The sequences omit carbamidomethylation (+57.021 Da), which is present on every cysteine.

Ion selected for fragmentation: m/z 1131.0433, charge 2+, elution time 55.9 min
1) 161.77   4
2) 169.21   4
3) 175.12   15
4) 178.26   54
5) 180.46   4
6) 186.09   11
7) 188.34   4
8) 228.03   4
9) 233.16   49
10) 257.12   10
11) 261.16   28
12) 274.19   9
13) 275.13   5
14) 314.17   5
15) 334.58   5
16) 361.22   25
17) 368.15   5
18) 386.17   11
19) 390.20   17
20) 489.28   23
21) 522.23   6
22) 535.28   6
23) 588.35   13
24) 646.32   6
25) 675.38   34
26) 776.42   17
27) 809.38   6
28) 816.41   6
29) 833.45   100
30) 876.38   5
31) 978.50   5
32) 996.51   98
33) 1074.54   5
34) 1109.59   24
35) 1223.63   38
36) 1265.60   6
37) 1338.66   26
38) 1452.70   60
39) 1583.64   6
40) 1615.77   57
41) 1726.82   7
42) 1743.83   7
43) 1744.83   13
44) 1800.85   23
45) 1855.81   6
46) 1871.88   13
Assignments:
175.12: y1
274.19: y2
361.22: y3
489.28: y4
588.35: y5
675.38: y6
776.42: y7
833.45: y8
996.51: y9
1109.59: y10
1223.63: y11
1338.66: y12
1452.70: y13
1615.77: y14
1743.83: y15
1800.85: y16
1871.88: y17
261.16: b2
390.20: b3
646.32: b6
809.38: b7
978.50: y9-H2O
233.16: a2
186.09: internal GQ
257.12: internal AGQ
314.17: internal IEA
386.17: internal EAGQ
1744.83: y15 13C
Plausible peptides:
* FIEAGQYNDNLYGTSVQSVR	99%
Mods: none
Elemental formula: C99H149N27O34
Theoretical neutral mass: 2260.0760 Da
Observed mass: 2260.072 Da
Residues the ladder does not order: F1-I2

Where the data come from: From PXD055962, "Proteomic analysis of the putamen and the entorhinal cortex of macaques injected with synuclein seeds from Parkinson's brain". Sample conditions: organism: Papio (baboon). Protease: trypsin. Instrument: Orbitrap Fusion Lumos, HCD.